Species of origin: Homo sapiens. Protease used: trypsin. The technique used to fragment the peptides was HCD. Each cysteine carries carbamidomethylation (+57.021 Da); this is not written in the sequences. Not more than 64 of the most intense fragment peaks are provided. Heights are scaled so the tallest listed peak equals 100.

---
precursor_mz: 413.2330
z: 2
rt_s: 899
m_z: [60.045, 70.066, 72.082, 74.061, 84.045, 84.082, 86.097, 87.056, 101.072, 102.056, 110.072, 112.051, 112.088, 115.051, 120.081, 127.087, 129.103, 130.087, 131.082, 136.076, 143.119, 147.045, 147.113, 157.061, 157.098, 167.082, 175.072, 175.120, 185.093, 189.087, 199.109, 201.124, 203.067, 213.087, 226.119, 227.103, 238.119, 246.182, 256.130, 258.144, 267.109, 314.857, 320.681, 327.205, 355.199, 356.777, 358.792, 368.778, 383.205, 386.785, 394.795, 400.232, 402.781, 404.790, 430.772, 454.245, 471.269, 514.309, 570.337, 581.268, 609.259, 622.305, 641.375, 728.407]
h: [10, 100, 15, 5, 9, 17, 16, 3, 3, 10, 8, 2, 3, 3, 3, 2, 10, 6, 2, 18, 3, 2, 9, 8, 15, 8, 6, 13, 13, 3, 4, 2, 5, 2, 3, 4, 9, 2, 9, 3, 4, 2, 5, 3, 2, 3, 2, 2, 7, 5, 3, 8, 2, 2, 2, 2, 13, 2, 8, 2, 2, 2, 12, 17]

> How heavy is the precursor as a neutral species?
It comes to 824.451 Da, via (m/z − 1.00728) × 2.

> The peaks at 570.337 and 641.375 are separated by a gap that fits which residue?
The residue mass of alanine (A) is 71.037, which matches the gap of 71.038.

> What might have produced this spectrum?
PSAVAPQR, 0.99

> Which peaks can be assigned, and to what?
Imm-S = 60.045, Imm-P = 70.066, Imm-V = 72.082, Imm-Q-NH3 = 84.045, Imm-Q = 101.072, Imm-R-NH3 = 112.088, a2 = 157.098, b2-H2O = 167.082, y1 = 175.120, b2 = 185.093, internal PQ = 226.119, b3-H2O = 238.119, b3 = 256.130, internal SAV = 258.144, a4 = 327.205, b4 = 355.199, y3-NH3 = 383.205, y3 = 400.232, y4-NH3 = 454.245, y4 = 471.269, y5 = 570.337, y6 = 641.375, y7 = 728.407